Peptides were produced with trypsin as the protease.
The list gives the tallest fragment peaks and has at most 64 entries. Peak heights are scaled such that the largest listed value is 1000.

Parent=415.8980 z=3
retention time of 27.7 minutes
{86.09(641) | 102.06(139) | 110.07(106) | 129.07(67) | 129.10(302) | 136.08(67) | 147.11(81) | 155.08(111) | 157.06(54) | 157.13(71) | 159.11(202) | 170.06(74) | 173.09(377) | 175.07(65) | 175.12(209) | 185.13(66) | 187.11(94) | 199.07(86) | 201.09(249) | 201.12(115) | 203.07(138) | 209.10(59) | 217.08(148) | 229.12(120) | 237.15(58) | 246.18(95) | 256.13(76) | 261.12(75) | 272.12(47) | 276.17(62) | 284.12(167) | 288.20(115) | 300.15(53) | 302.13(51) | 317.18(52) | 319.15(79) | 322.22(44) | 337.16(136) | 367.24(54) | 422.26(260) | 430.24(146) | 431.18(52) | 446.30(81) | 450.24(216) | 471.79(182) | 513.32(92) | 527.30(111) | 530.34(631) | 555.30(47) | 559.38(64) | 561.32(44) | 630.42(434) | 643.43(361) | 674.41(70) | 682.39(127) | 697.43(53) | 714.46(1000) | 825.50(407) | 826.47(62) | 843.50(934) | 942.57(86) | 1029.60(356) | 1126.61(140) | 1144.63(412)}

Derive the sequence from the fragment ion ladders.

Taking the precursor at m/z 415.8980 with its charge of 3+, we get a neutral mass of 1244.672 Da.

y series, C-terminal end first, starting from the mass of water plus a proton (19.018):
y1 175.12: +156.10 = R
y2 288.20: +113.08 = L/I
y4 530.34: +242.14 = perhaps E + L/I, or K + N (order unknown)
y5 643.43: +113.09 = L/I
y6 714.46: +71.03 = A
y7 843.50: +129.04 = E
y8 942.57: +99.07 = V
y9 1029.60: +87.03 = S
y10 1144.63: +115.03 = perhaps D
Between the last y ion and the whole peptide (MH+): 101.05 = T

Reading, N- to C-terminus: T<gap 115.03>SVEAL<gap 242.14>LR (unresolved stretches are given as masses). Each L may be isoleucine.

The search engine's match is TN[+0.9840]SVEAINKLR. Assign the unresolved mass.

The gap of 115.03 is N[+0.9840], calculated 115.027.
The gap of 242.14 is NK, calculated 242.138.
Whole peptide: calculated 1244.672 Da, measured 1244.672.

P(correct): 98%
Peak identities:
175.12: y1
288.20: y2
530.34: y4
643.43: y5
322.22: y5 2+
714.46: y6
843.50: y7
422.26: y7 2+
942.57: y8
471.79: y8 2+
1029.60: y9
1144.63: y10
217.08: b2
513.32: y4-NH3
697.43: y6-NH3
826.47: y7-NH3
1126.61: y10-H2O
199.07: b2-H2O
157.13: int(AI-CO)
159.11: int(SV-CO)
173.09: int(EA-CO)
175.07: int(N[+0.9840]S-CO)
185.13: int(AI)
187.11: int(SV)
201.09: int(EA)
201.12: int(VE-CO)
203.07: int(N[+0.9840]S)
229.12: int(VE)
284.12: int(N[+0.9840]SV-H2O)
300.15: int(VEA)
302.13: int(N[+0.9840]SV)
431.18: int(N[+0.9840]SVE)
86.09: Imm-L/I
102.06: Imm-E